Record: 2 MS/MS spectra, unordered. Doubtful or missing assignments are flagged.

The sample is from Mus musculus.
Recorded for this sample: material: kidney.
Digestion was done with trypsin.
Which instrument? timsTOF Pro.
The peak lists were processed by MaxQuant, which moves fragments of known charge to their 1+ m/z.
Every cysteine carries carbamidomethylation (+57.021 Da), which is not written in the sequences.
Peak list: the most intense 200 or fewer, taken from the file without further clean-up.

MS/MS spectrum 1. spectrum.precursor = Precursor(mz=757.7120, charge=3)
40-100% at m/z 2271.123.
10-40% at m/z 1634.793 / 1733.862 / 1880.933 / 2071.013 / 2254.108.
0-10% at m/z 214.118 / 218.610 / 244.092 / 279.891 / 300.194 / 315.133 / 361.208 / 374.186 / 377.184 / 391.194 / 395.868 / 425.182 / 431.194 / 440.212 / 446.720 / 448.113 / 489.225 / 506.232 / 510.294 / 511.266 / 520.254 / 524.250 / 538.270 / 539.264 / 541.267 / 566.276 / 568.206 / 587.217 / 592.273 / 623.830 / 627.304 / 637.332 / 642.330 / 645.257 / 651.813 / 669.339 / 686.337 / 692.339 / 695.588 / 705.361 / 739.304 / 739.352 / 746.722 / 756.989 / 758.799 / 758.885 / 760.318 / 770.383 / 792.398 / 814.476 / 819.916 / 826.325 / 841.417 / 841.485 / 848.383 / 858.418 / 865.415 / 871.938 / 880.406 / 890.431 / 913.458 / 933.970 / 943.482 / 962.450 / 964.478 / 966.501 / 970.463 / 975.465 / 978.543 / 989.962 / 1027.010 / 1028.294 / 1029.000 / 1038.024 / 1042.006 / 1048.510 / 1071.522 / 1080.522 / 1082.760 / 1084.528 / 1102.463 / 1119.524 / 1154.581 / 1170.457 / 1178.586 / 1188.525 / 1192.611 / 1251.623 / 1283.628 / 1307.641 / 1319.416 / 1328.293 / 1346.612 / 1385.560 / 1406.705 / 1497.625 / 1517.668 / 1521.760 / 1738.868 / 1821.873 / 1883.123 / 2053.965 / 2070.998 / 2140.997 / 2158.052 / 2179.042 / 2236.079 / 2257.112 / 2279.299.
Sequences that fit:
* ISW(kyn)FVNNVEVHTAQTQTHR	85%
Peak labels:
p 2271.123
y16 1880.933
y15 1733.862
y14 1634.793
y17 2071.013
y17-17 2053.965
y18 2158.052
y11 1307.641
b5 637.332
y6 770.383
y5 642.330
b4 538.270
b8 964.478
y18-17 2140.997
y10 1178.586
y4-17 524.250
b4-18 520.254
y7 841.417
int(SW(kyn)F) 425.182
y15-18^2 858.418
y12 1406.705
y6-17^2 377.184
b3 391.194
b7 865.415
y17-18^2 1027.010
b7-17 848.383
b10 1192.611

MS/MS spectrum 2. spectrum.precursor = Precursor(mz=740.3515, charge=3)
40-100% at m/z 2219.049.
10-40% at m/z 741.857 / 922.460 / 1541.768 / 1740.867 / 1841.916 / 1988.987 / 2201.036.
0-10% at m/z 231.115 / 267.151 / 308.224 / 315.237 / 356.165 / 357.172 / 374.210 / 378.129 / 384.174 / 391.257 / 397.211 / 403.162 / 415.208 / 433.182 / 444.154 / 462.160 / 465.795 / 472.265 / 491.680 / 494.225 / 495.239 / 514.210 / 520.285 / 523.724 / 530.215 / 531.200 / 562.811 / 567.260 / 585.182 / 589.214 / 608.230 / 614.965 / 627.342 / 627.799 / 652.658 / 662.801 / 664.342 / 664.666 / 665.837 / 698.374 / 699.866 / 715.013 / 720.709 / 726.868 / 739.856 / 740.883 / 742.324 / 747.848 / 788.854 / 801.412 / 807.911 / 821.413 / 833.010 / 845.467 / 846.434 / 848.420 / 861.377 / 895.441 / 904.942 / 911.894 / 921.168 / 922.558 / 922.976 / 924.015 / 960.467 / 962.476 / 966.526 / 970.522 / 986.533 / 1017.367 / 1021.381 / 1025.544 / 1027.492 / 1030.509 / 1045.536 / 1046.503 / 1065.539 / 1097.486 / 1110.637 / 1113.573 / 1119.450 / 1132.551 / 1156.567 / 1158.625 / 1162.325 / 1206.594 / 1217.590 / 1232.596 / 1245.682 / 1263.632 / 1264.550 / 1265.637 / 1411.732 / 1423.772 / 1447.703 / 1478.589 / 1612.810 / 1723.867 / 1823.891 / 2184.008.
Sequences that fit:
* DDFTQAM(ox)HVK(but)DFAETHIK	70%
Peak labels:
p 2219.049
y16 1988.987
y15 1841.916
y14 1740.867
y12 1541.768
y13 1612.810
b3 378.129
y8 960.467
y15-18 1823.891
y14-17 1723.867
y5 627.342
y6 698.374
b5-18 589.214
b15^2 911.894
b14^2 861.377
y9 1158.625